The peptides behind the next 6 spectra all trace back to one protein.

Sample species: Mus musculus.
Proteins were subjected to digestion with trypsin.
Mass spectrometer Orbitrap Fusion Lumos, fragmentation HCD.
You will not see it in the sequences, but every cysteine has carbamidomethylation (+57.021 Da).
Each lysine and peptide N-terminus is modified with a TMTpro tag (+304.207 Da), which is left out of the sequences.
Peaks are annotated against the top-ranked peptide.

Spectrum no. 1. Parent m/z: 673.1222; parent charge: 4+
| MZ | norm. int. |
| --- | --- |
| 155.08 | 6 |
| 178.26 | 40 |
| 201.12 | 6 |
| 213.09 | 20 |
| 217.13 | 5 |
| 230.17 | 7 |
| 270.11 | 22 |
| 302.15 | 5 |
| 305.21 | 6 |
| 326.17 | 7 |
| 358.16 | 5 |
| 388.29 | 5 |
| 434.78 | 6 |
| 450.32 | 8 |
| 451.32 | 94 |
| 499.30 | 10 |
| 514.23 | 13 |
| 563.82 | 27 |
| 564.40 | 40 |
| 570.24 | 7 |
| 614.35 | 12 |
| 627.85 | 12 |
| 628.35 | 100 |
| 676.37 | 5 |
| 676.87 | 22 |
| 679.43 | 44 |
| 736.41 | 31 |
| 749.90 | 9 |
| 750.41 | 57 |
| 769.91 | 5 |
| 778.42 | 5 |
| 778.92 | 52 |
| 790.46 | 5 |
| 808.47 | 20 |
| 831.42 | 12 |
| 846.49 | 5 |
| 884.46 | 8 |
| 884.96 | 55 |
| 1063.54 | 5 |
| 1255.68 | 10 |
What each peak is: 155.08 [internal GP], 213.09 [internal PD], 270.11 [internal GPD], 302.15 [internal PFG], 305.21 [whole tag], 326.17 [internal PDL], 358.16 [internal DLE], 434.78 [b2^2], 451.32 [y1], 499.30 [b3^2], 514.23 [internal PFGPD], 563.82 [b4^2], 564.40 [y2], 570.24 [internal PDLED], 628.35 [b5^2], 676.87 [b6^2], 679.43 [y3], 750.41 [b7^2], 769.91 [b8-H2O^2], 778.92 [b8^2], 790.46 [y4-H2O], 808.47 [y4], 884.96 [b10^2], 1063.54 [b13^2], 1255.68 [b5]
Ranking:
#1 KMEEEPFGPDLEDLK - 0.99

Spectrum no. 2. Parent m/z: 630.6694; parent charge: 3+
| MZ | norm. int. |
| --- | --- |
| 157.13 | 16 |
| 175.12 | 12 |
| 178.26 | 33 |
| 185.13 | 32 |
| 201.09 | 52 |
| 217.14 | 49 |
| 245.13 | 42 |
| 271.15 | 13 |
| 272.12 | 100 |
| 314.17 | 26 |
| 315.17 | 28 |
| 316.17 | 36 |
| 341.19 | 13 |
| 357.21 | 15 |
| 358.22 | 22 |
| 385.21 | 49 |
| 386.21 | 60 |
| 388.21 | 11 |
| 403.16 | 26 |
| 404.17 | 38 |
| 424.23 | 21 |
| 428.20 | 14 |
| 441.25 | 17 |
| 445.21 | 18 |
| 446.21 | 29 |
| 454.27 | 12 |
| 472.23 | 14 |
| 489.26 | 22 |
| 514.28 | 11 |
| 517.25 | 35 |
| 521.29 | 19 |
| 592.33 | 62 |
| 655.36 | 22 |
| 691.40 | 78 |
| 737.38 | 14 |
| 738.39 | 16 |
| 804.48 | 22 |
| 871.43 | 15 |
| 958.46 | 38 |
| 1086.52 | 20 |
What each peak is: 175.12 [y1], 521.29 [b2], 592.33 [b3], 655.36 [y5], 691.40 [b4], 804.48 [b5], 871.43 [y7], 958.46 [y8], 1086.52 [y9]
Ranking:
#1 SEAVLQSSEFAVYR - 0.99

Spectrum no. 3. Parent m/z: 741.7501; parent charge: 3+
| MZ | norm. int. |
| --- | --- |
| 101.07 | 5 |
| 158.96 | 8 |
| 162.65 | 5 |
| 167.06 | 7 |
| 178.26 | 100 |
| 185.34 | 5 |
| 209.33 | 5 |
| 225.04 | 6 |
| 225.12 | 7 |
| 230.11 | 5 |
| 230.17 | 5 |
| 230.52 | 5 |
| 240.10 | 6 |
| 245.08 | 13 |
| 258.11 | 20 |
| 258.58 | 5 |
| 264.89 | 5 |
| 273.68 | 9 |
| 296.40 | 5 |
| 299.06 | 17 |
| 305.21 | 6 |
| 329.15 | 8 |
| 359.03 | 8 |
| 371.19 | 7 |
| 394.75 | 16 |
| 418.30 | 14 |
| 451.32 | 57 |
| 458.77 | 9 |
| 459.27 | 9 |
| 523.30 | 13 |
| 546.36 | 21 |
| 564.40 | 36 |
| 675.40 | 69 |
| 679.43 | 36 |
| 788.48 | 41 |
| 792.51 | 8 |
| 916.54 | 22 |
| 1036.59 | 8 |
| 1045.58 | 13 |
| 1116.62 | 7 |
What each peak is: 101.07 [Imm-Q], 230.11 [internal QE-CO], 240.10 [internal QE-H2O], 245.08 [internal DE], 258.11 [internal QE], 305.21 [whole tag], 329.15 [internal QEA], 371.19 [internal QEL], 418.30 [b1], 451.32 [y1], 546.36 [b2], 564.40 [y2], 675.40 [b3], 679.43 [y3], 788.48 [b4], 792.51 [y4], 916.54 [b5], 1036.59 [y6], 1045.58 [b6], 1116.62 [b7]
Ranking:
#1 LQELQEAADELDLK - 0.99

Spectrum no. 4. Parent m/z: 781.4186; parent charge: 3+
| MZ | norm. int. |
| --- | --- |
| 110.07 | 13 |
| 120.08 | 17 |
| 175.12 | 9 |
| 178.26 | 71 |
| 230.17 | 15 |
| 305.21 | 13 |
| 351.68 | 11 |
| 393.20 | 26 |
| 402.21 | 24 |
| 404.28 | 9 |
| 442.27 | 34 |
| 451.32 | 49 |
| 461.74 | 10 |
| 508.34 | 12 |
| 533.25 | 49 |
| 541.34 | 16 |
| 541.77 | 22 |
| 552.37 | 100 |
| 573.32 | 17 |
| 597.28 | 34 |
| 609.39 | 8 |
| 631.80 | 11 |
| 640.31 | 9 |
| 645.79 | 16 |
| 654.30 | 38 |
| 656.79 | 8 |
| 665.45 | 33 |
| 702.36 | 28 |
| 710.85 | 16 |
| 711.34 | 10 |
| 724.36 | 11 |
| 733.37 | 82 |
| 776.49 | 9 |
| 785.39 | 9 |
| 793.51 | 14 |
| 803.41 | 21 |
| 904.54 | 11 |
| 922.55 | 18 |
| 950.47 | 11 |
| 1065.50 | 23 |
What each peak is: 110.07 [Imm-H], 120.08 [Imm-F], 305.21 [whole tag], 351.68 [b3^2], 393.20 [b4-H2O^2], 402.21 [b4^2], 442.27 [b1], 451.32 [y1], 533.25 [b6^2], 552.37 [y2], 573.32 [b2], 597.28 [b7^2], 645.79 [b8-NH3^2], 654.30 [b8^2], 665.45 [y3], 702.36 [b3], 710.85 [b9^2], 776.49 [y4-NH3], 785.39 [b4-H2O], 793.51 [y4], 803.41 [b4], 904.54 [y5-H2O], 922.55 [y5], 950.47 [b5], 1065.50 [b6]
Ranking:
#1 HMETFDQNIEQITK - 0.99

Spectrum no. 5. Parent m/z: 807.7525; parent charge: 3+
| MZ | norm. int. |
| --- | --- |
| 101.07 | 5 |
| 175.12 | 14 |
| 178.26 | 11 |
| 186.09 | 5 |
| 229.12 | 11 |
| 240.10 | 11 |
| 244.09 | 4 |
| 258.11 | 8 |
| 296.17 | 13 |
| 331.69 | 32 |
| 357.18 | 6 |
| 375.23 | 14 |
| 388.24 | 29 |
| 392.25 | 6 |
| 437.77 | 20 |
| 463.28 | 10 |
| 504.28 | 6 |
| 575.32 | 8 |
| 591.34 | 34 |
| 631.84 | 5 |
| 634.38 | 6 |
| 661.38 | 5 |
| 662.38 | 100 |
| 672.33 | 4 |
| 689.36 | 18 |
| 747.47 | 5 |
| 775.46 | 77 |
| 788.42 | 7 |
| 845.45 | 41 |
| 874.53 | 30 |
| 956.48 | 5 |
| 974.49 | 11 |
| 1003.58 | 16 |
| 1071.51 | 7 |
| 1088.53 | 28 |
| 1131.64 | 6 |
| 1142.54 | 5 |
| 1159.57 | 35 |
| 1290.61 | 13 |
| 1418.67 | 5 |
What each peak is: 101.07 [Imm-Q], 175.12 [y1], 186.09 [internal AN], 229.12 [internal VE], 240.10 [internal EQ-H2O], 244.09 [internal NE], 258.11 [internal EQ], 357.18 [internal VEQ], 375.23 [y3], 392.25 [b1], 463.28 [b2], 504.28 [y4], 575.32 [y5], 591.34 [b3], 634.38 [a4], 662.38 [b4], 672.33 [y6-NH3], 689.36 [y6], 747.47 [a5], 775.46 [b5], 788.42 [y7], 845.45 [y8], 874.53 [b6], 956.48 [y9-H2O], 974.49 [y9], 1003.58 [b7], 1071.51 [y10-NH3], 1088.53 [y10], 1131.64 [b8], 1142.54 [y11-NH3], 1159.57 [y11], 1290.61 [y12], 1418.67 [y13]
Ranking:
#1 SAQALVEQMANEGVNAESIR - 0.99

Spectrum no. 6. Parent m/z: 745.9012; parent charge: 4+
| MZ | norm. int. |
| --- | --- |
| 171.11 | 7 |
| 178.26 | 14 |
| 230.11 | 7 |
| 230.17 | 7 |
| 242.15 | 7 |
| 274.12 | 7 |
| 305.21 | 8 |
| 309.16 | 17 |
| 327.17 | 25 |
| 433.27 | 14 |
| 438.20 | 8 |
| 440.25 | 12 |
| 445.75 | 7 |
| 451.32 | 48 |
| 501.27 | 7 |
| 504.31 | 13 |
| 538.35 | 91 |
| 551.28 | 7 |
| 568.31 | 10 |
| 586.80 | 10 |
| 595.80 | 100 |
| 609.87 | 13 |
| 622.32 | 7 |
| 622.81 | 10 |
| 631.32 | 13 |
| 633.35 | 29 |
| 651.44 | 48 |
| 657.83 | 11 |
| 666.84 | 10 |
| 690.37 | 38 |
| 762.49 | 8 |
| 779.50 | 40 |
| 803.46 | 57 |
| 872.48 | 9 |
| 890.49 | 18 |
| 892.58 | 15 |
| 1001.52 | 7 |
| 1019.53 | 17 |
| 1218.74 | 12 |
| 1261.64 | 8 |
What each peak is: 171.11 [internal GL], 230.11 [internal TQ], 242.15 [internal QI], 274.12 [internal AAM], 305.21 [whole tag], 309.16 [internal PTQ-H2O], 327.17 [internal PTQ], 433.27 [b1], 440.25 [internal PTQI], 451.32 [y1], 504.31 [b2], 538.35 [y2], 568.31 [internal PTQIQ], 609.87 [y8^2], 633.35 [b3], 651.44 [y3], 690.37 [b4], 779.50 [y4], 803.46 [b5], 872.48 [b6-H2O], 890.49 [b6], 892.58 [y5], 1001.52 [b7-H2O], 1019.53 [b7], 1218.74 [y8], 1261.64 [b10]
Ranking:
#1 QAEGLSENGAAMAVEPTQIQLSK - 0.99

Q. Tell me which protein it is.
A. Dystrophin (Dmd, P11531).